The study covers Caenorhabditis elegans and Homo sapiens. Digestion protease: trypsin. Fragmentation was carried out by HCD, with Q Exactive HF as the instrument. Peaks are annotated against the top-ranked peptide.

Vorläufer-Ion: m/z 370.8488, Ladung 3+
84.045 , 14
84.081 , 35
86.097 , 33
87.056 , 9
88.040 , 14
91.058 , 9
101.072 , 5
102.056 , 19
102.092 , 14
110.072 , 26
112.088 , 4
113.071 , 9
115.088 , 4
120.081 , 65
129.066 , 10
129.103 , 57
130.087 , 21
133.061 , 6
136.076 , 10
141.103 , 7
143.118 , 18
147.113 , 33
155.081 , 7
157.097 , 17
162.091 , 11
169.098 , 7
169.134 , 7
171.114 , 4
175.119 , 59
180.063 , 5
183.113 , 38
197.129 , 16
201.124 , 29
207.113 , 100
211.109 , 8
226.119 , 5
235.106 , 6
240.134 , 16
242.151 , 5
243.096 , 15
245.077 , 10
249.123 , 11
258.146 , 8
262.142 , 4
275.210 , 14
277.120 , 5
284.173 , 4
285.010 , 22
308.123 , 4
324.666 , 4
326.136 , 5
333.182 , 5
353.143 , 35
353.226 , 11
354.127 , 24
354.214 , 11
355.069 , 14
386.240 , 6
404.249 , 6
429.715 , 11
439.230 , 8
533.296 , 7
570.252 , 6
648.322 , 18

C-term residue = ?
Lysine, i.e. K.

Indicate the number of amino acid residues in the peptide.
It contains 9 residues.

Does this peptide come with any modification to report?
No, there is none to report.

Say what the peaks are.
E-H2O immonium 84.05, K-NH3 immonium 84.08, D immonium 88.04, E immonium 102.06, F immonium 120.08, y1-H2O 129.10, y1-NH3 130.09, y1 147.11, a2 207.11, b2 235.11, y4-H2O^2 258.15, y2 275.21, y5^2 324.67, y3-H2O 386.24, y3 404.25, y7-H2O^2 429.72, y4 533.30, y5 648.32

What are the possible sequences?
SFEVDEEKK
Confidence: 99%